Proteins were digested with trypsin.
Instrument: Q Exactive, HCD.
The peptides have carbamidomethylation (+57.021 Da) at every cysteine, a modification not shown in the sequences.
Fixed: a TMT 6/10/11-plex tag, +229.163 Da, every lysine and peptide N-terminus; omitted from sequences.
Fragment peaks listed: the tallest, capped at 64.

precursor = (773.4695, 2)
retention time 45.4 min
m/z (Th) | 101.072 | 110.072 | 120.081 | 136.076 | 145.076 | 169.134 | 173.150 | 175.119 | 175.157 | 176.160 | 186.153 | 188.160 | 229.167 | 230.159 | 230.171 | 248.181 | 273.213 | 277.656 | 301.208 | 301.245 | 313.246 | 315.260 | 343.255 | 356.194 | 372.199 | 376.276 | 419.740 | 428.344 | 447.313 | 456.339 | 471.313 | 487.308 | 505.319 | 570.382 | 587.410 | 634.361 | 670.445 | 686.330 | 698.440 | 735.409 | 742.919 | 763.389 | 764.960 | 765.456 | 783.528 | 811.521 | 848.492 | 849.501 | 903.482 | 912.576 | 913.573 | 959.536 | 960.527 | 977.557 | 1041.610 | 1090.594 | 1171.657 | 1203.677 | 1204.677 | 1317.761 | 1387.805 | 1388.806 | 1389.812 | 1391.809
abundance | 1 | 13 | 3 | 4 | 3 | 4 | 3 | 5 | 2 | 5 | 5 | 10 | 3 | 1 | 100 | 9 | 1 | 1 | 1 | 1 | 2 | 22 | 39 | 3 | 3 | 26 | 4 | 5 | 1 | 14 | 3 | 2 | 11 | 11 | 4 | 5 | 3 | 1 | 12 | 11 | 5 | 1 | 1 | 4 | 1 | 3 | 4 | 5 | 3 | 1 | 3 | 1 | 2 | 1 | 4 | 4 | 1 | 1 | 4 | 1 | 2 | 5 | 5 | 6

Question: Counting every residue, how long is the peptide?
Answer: Residue count: 9.

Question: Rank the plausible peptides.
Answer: LINQLTEEK [0.99]

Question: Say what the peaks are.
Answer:
101.072  imm. Q
230.171  tag ion
315.260  a_1
343.255  b_1
356.194  INQ internal
376.276  y_1
428.344  a_2
456.339  b_2
487.308  y_2-H2O
505.319  y_2
570.382  b_3
634.361  y_3
670.445  a_4
698.440  b_4
735.409  y_4
764.960  precursor-NH3^2+
783.528  a_5
811.521  b_5
848.492  y_5
849.501  y_5 isotope
912.576  b_6
1041.610  b_7
1090.594  y_7
1203.677  y_8

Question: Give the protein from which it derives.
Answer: A-kinase anchor protein 9 (Akap9, Q70FJ1), residues 3488 to 3496.